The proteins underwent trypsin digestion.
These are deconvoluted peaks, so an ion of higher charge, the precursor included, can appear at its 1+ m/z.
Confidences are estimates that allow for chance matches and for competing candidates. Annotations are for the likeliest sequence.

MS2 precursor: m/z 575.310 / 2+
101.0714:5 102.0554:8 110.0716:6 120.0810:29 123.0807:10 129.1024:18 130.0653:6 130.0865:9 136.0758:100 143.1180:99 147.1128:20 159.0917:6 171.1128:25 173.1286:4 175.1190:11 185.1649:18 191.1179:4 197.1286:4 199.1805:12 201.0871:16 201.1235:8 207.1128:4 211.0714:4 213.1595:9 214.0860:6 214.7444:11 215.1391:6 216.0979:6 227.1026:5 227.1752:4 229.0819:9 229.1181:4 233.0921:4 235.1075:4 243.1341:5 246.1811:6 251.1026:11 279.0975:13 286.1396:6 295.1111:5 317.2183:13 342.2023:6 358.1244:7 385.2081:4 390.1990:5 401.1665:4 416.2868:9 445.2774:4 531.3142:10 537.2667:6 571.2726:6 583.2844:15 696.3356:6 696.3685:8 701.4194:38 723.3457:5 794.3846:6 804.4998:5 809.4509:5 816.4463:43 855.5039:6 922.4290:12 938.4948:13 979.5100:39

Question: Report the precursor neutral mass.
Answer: First m/z − 1.00728, then × 2: 1148.605 Da.

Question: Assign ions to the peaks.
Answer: 147.1128 = y1, 246.1811 = y2, 317.2183 = y3, 416.2868 = y4, 531.3142 = y5, 701.4194 = y7, 816.4463 = y8, 979.5100 = y9, 171.1128 = b2, 129.1024 = y1-18, 130.0865 = y1-17, 143.1180 = a2, 201.1235 = internal LD-28, 229.1181 = internal LD, 251.1026 = internal YD-28, 279.0975 = internal YD, 286.1396 = internal DGL, 385.2081 = internal GLDV, 401.1665 = internal DGLD, 136.0758 = imm(Y)

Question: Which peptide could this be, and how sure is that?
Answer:
1) GIYDGLDVAVK [very high, 99%]

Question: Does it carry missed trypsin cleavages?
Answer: Zero.

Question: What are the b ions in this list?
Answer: b2.

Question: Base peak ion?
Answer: For m/z 136.0758, the assignment is imm(Y): the immonium ion of tyrosine.

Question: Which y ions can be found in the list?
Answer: y1, y2, y3, y4, y5, y7, y8 and y9.